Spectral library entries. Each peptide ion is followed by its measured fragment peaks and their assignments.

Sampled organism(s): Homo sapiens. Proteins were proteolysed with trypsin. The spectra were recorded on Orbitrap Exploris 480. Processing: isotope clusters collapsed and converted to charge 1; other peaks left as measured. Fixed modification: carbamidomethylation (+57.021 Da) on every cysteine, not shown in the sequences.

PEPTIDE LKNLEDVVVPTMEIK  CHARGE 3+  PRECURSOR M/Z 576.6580
171.1130 8
171.1493 10
175.0870 4
175.1192 6
181.0972 9
183.1131 3
187.1080 5
197.1283 21
199.1078 14
199.1446 4
200.1393 5
201.1237 9
215.1390 5
225.0981 3
225.1235 6
227.0670 3
228.1345 7
229.1182 3
233.0959 4
234.1446 9
242.1856 11 b2
245.0767 5
260.1969 20 y2
261.0895 11
312.1378 6 int. PTM-H2O
330.1486 6 int. PTM
334.6819 3
342.2570 3
356.0706 5
357.6975 4
359.6938 20 y6++
360.1958 29
360.6956 33
362.1383 5 int. TME
371.2032 9
371.2298 6 y3-H2O
384.7198 2
385.2279 3
389.2416 5 y3
392.7324 6
393.2342 6
406.7299 5 b7++
410.7325 3
431.1959 3
432.1992 3
433.2000 4
442.7648 3
443.2690 3
459.1905 33 int. PTME
461.1904 21
469.1635 3
472.2043 8 int. NLED
486.2973 4
520.2792 5 y4
521.2832 5
522.2814 7
537.7607 3
538.2625 5
543.1742 3
544.2798 3
545.2846 5
548.2733 3
558.2579 3
559.2606 3
571.2727 6
572.2758 11 int. PTMEI
574.2787 10
578.3441 6
598.3539 3 b5
600.2986 3
621.3296 10 y5
622.3302 13
623.3282 14
632.3145 3
672.3427 3
682.3535 3
684.3545 3
685.3506 5
686.3560 6
700.3701 8 y6-H2O
713.3836 15 b6
714.3876 25
718.3807 57 y6
719.3834 100
728.3636 4
767.4318 3
785.4625 4
795.4342 4
799.4442 5 y7-H2O
812.4512 28 b7
813.4549 46
817.4473 7 y7
818.4525 22
819.4547 29
894.5086 4
896.4999 4
911.5218 14 b8
912.5218 42
917.5190 7
930.4230 3
Reliability: 0.99

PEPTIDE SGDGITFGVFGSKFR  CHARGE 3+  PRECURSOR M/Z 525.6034
157.0607 2
157.1084 3 y1-H2O
171.1130 8 int. GI
173.0559 5 int. GD
173.1280 3
175.1188 14 y1
176.1071 2
177.1021 3 int. FG-CO
183.1126 2
186.1230 2
187.1440 2 int. IT-CO
188.1028 6
197.1284 2 int. IT-H2O
199.1803 2
201.1232 14
203.1174 2
204.1342 2
205.0970 8 int. FG
213.1230 3
215.1390 6 int. IT
216.1343 2 int. SK
221.1283 49 int. TF-CO
229.1182 4
230.0767 6 int. GDG
240.1335 5
242.0767 4 b3-H2O
243.1338 2
249.1231 17 int. TF
254.1498 3 int. GIT-H2O
258.1443 4
260.0874 20 b3
271.1049 2
272.0869 3
272.1598 4 int. GIT
286.1390 4 int. DGI
288.1342 2 int. TFG-H2O
291.1660 2
297.1554 10
297.6709 3 y5++
299.0977 5 b4-H2O
304.1650 4 int. FGV
305.1816 2
306.1445 23 int. TFG
315.1656 5
317.1089 20 b4
322.1874 5 y2
328.1497 6
343.1605 2 int. GDGI
369.1768 5
371.2056 18 y6++
373.0844 2
376.2178 2
377.2178 8
384.1880 12
385.1697 3
387.1876 3 int. DGIT
402.1969 18 a5
405.2121 3 int. TFGV
412.1828 2 b5-H2O
413.2253 15
415.1601 2
420.7386 4 y7++
423.2357 2
426.1996 2
430.1927 2 b5
433.1719 2
449.2502 19 y8++
450.2818 3 y3
481.2885 2
491.2126 6
498.3143 100
509.2845 2
517.7950 2
522.7845 24 y9++
537.3132 8 y4
560.3409 2
564.2988 2 y10-H2O++
573.3090 41 y10++
577.3083 2 y5-NH3
594.3351 41 y5
629.8521 2 y11++
630.3514 2 y11++ isotope
639.3085 3
655.3527 2
658.3606 6 y12++
658.8627 6 y12++ isotope
674.3817 3
715.8758 4 y13++
723.3865 2 y6-H2O
724.3807 4 y6-NH3
741.4036 83 y6
744.3833 2 y14++
784.3959 2
821.4518 3
840.4718 13 y7
880.4677 2 y8-NH3
897.4933 75 y8
1027.5375 2 y9-NH3
1044.5620 23 y9
1145.6097 23 y10
Reliability: 0.99

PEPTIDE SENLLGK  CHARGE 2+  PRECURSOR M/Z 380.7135
126.0550 22
127.0522 1
129.1023 18 y1-H2O
130.0863 6 y1-NH3
144.0656 5
147.1129 13 y1
153.0660 3
154.0498 21
171.0764 25
172.0605 5
186.1237 11 y2-H2O
187.1078 2 y2-NH3
189.0869 100 a2
191.0914 2
199.0717 3 b2-H2O
199.1803 2
200.1393 17 int. NL-CO
202.1604 1
204.1342 64 y2
211.1078 2
217.0819 43 b2
226.0821 1 int. EN-H2O
228.1342 20 int. NL
244.0926 3 int. EN
255.6492 2
256.1518 2
295.1492 1
311.1721 1
313.1137 2 b3-H2O
317.2183 34 y3
325.1949 1
331.1246 12 b3
340.1756 3
341.2180 8 int. NLL
348.6925 2
357.1765 4 int. ENL
372.2106 2
395.2654 1
408.2321 1
416.2157 2 a4
430.3013 9 y4
431.3055 11
440.2867 2
444.2091 4 b4
527.3175 8 y5-NH3
528.3223 10
544.3453 36 y5
545.3483 59
655.3788 3 y6-H2O
656.3805 9
657.3710 5
673.3886 2 y6
674.3907 16
684.3647 3
685.3602 3
993.1315 1
1177.1746 1
Reliability: 0.99

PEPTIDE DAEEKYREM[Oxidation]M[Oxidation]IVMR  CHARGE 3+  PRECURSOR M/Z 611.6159
155.1175 6
158.0921 7 y1-NH3
159.0764 90 a2
171.1129 9
173.0918 5
175.1190 30 y1
183.1123 6
185.1648 26
187.0713 53 b2
197.1284 3
199.1078 9
200.1030 8
200.1393 37
201.0867 6
201.1230 7
213.1597 14
221.0839 4
228.1342 10
230.1489 4
234.1443 4
239.0945 7
240.1342 11
244.0918 4
258.1441 4
259.0918 7
260.1961 7
270.1442 4
289.1323 5 y2-NH3
299.0610 5
316.1137 16 b3
355.0700 26
357.0677 22
374.1860 4
398.2028 5
405.2257 8 y3
445.1543 4 b4
500.5761 5
506.9148 4
517.2672 6 y8-CH4SO++
518.3111 5 y4
522.2592 14
527.2954 10
528.2606 9
543.5914 7
549.2640 5 y8++
549.9293 8
551.9399 10
561.2773 11
563.2753 5
566.8023 15
568.9504 16
571.3199 17
573.2749 8 y13+++
573.6089 11 y13+++ isotope
584.2800 4
584.6111 11
585.2734 5
590.2835 100 precursor-CH4SO+++
593.7875 4
594.2872 5
598.7999 22 y9-CH4SO++
601.3482 5 y5-CH4SO
602.7963 6
603.2951 6
605.9417 12 precursor-NH3+++
630.7917 11 y9++
630.8575 8
631.3535 9
655.8035 4
662.3349 6
662.8471 29 y10-CH4SO++
686.3615 7
686.8543 5
694.8447 11 y10++
695.3658 30
698.2633 8
718.3726 8
718.8586 5
727.3682 30 y11-CH4SO++
750.3526 4 y11-H2O++
750.8767 7
751.3696 10
759.3683 21 y11++
759.8827 33
783.3810 6
791.8884 23 y12-CH4SO++
811.3524 10
823.8858 15 y12++
825.3998 13
831.4540 4
887.4442 7
918.4041 4
922.3828 3
936.4311 5
953.4584 6
978.4552 4
994.4524 5
995.4564 6
1010.4383 18
1024.4958 14
Reliability: 0.99